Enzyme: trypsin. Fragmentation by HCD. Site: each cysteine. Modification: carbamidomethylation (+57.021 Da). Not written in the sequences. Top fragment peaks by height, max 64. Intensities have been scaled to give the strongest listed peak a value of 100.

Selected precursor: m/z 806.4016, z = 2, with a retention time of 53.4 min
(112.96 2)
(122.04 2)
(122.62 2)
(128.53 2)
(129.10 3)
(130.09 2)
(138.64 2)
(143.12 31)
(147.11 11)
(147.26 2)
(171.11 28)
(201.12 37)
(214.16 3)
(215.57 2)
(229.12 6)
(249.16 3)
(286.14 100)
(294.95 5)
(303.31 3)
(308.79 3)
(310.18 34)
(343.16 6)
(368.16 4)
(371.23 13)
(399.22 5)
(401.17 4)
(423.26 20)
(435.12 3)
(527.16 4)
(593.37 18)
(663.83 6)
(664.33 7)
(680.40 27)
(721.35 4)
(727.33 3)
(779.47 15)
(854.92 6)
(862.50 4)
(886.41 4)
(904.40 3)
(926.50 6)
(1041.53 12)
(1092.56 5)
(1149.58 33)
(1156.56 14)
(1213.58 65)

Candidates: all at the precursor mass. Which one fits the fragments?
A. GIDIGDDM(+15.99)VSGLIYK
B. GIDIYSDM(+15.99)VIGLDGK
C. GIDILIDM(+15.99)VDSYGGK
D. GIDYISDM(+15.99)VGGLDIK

Answer: A

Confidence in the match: firm
Ion assignments: 286.14: b3; 1213.58: y11; 201.12: internal ID-CO; 310.18: y2; 1149.58: y11-CH4SO; 143.12: a2; 171.11: b2; 680.40: y6; 423.26: y3; 593.37: y5; 779.47: y7; 1156.56: y10; 371.23: a4; 1041.53: y9; 147.11: y1; 664.33: y12++ iso1; 663.83: y12++; 926.50: y8; 229.12: internal ID; 1092.56: y10-CH4SO; 399.22: b4; 401.17: internal DIGD; 721.35: y13++; 862.50: y8-CH4SO; 435.12: internal GDDM(+15.99); 129.10: y1-H2O; 130.09: y1-NH3